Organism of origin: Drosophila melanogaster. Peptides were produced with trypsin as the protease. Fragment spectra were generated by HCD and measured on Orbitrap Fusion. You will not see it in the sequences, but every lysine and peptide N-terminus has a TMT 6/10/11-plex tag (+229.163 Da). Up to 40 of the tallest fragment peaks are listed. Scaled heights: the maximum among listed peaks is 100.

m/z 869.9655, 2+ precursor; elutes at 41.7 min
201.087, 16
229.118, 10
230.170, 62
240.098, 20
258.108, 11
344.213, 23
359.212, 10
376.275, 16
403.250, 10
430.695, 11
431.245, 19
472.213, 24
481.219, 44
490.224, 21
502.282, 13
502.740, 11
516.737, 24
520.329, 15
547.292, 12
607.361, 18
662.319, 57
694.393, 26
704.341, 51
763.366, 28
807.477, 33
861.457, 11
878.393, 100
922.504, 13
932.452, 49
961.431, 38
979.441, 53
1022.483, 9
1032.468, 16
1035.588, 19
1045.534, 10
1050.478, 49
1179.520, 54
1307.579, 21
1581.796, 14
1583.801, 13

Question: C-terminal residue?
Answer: K = lysine.

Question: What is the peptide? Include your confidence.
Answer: NSASDLDLSSGSK
Conf.: near certain

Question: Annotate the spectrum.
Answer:
230.170 tag ion
704.341 b5
932.452 b7
807.477 y6
694.393 y5
344.213 b1
431.245 b2
1035.588 y8
607.361 y4
376.275 y1
520.329 y3
502.282 b3
922.504 y7
861.457 prec-17^2
1045.534 b8
403.250 a2

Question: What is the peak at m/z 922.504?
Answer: Ion y7 is the peak at m/z 922.504: the last 7 residues (DLSSGSK), charge 1+.

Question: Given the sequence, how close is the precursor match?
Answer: The expected m/z is 869.9648, making the error +0.8 ppm.

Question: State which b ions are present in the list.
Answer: b1, b2, b3, b5, b7 and b8.

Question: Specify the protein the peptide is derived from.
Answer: Transmembrane protein 120 homolog (CG32795, Q9U1M2), residues 351 to 363; it is shared, with other genes numbering 1.